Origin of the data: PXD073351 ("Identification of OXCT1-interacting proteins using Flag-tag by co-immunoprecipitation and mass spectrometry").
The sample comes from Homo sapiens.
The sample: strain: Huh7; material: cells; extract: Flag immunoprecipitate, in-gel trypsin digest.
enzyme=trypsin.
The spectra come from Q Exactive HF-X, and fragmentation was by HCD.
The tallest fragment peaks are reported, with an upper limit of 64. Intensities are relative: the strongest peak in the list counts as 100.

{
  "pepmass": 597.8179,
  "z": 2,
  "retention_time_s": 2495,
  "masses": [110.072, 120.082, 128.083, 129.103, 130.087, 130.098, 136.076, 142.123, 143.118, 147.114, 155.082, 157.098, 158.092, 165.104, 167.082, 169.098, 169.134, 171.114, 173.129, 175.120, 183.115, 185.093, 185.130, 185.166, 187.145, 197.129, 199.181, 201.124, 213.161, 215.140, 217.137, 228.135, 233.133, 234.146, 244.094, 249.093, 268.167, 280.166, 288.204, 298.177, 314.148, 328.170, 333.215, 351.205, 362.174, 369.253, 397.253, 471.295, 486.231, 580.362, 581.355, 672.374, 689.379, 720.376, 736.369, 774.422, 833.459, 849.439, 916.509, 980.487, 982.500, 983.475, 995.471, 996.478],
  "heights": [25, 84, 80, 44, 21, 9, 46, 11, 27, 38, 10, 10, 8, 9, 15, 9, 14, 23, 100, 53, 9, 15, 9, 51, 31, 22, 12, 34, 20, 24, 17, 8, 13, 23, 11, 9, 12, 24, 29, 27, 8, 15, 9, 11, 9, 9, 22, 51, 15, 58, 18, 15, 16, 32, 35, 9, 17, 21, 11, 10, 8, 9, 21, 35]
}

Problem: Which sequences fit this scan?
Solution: LTM[Oxidation]LGAMQVSK (prob. 85%) / LTMLGAM[Oxidation]QVSK (prob. 15%)
Localization is not certain.

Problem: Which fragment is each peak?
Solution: y(1) (147.11), y(2) (234.15), y(3) (333.22), y(7) (720.38), y(8) (833.46), y(9) (980.49), b(2) (215.14), b(3) (362.17), y(1)-H2O (129.10), y(1)-NH3 (130.09), b(2)-H2O (197.13), b(3)-CH4SO (298.18), a(2) (187.15)